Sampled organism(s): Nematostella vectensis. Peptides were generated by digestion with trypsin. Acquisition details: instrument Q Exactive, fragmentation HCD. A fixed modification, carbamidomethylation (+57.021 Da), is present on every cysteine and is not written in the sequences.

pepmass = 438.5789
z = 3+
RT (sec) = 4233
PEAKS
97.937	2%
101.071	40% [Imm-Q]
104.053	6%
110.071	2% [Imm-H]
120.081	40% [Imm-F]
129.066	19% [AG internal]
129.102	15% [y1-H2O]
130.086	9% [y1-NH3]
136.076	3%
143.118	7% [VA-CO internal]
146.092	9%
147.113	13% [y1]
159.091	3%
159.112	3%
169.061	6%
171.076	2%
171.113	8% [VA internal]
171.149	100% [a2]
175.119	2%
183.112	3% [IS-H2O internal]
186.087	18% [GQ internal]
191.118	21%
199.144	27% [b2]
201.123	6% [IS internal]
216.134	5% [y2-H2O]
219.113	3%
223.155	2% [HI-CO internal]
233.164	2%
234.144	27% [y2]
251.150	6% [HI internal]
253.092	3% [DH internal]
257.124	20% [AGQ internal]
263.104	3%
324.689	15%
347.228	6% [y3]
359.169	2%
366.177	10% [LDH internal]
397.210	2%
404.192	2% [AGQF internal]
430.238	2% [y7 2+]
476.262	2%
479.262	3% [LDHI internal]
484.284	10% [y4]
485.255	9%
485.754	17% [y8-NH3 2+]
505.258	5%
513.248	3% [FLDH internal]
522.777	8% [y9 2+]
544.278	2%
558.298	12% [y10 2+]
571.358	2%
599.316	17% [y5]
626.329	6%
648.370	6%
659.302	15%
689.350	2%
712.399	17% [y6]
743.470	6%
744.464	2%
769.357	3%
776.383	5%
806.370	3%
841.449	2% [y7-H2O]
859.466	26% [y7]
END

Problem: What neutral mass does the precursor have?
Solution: Neutral mass: 1312.715 Da; formula: (m/z − 1.00728) × 3.

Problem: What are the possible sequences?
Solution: VVAGQFLDHISK (confidence 0.99)

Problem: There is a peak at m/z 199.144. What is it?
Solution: It is b2 at m/z 199.144: the first 2 residues (VV), charge 1+.

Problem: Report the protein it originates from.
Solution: Uncharacterized protein (NEMVEDRAFT_v1g239950, A7RQD5), residues 207 to 218.